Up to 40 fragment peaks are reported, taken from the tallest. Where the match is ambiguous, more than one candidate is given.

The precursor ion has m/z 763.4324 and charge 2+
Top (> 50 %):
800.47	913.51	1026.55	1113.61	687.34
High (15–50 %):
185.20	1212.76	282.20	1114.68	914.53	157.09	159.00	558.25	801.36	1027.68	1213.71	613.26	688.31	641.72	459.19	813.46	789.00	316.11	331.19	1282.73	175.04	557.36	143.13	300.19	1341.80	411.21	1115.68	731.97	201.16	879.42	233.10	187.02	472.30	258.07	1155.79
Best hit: LAEGELLLEVQGVR - firm, 99%
Modifications: none
Elemental formula: C67H116N18O22
Theoretical neutral mass: 1524.8512 Da
Precursor error: -0.6 ppm
Cleavages seen: 11 of 13
From protein: Membrane-associated guanylate kinase, WW and PDZ domain-containing protein 1 (Magi1, Q6RHR9)
Residues: 64-77
Stretches of unproven order: L1-A2, G12-V13
Identified fragments: 175.04 is y1, 331.19 is y3, 459.19 is y4, 558.25 is y5, 687.34 is y6, 800.47 is y7, 913.51 is y8, 1026.55 is y9, 1155.79 is y10, 1212.76 is y11, 1341.80 is y12, 185.20 is b2, 613.26 is b6, 472.30 is a5, 157.09 is a2 or y1-H2O, 688.31 is y6 13C, 801.36 is y7 13C, 914.53 is y8 13C, 1027.68 is y9 13C, 1213.71 is y11 13C

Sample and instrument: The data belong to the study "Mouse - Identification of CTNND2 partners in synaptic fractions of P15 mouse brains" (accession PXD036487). Sample origin: Mus musculus. The study seeks binding partners of the synaptic protein CTNND2 (delta-catenin) in developing synapses. Synaptic membrane fractions from postnatal day 15 mouse brains were immunoprecipitated with an anti-CTNND2 antibody or control rabbit IgG, and the bound proteins were identified by LC-MS/MS. Sample conditions: strain: Swiss; material: brain synaptic membrane fraction; time: postnatal day 15. Proteins were proteolysed with trypsin. The peptide ions were fragmented by HCD; the mass spectrometer was Orbitrap Fusion. Expect fragment mass errors of up to 0.5 m/z.